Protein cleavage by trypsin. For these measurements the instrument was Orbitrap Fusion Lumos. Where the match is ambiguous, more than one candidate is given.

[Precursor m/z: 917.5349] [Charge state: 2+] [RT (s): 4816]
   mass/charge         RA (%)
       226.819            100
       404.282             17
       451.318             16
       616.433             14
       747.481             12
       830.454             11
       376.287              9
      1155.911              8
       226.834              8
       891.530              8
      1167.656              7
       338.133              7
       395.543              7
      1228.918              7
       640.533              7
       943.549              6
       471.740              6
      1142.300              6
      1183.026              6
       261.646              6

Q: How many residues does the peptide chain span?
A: 11 amino acid residues.

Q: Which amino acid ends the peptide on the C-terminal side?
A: Lysine, written K.

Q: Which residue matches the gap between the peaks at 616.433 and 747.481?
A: Spacing 131.048 -> methionine (M), residue mass 131.040.

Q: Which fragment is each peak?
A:
* 451.318 = y1+ +K[TMTpro]
* 830.454 = y4+ +YTD
* 943.549 = y5+ +I
* 404.282 = b1+ +[TMTpro]-V
* 616.433 = b3+ +VL
* 747.481 = b4+ +M
* 891.530 = b6+ +SG
* 1167.656 = b8+ +IY
* 376.287 = a1+

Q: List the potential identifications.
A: [TMTpro]-VVLMSGIYTDK[TMTpro]
Reliability: 0.99

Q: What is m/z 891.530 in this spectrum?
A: The annotation at m/z 891.530 is b6+, which stands for the first 6 residues (VVLMSG), charge 1+.